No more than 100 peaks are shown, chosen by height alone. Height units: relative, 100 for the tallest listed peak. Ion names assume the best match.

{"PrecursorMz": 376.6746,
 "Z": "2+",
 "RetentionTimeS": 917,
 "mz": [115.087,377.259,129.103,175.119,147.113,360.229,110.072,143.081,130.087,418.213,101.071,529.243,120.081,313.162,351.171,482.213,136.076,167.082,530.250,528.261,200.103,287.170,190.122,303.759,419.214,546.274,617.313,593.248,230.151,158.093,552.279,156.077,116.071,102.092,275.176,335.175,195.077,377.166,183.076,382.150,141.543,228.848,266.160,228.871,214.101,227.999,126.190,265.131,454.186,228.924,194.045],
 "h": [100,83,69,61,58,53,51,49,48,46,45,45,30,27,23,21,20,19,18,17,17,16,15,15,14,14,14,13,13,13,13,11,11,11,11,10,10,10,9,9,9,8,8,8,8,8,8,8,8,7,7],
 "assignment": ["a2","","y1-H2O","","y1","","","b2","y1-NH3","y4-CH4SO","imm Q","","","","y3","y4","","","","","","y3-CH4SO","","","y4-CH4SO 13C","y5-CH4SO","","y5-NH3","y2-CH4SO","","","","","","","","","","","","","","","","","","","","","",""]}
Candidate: AAQMGM(ox)K
Confidence in the match: 60%
Other possibilities: AAQM(ox)GMK 40%
Positional isomers that this scan does not fully resolve.
Source protein: Dihydrolipoyl dehydrogenase (Dld, Q9VVL7)
Taxon: Drosophila melanogaster
Measured neutral mass: 751.335 Da

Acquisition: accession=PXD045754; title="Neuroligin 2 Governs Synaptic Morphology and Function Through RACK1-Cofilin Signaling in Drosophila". Source organism: Drosophila melanogaster. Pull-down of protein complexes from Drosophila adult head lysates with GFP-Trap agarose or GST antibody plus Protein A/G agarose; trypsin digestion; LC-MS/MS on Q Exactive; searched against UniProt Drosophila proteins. Recorded for this sample: extract: affinity pull-down. The proteins were cleaved with trypsin. MS/MS on Q Exactive, fragmentation by HCD.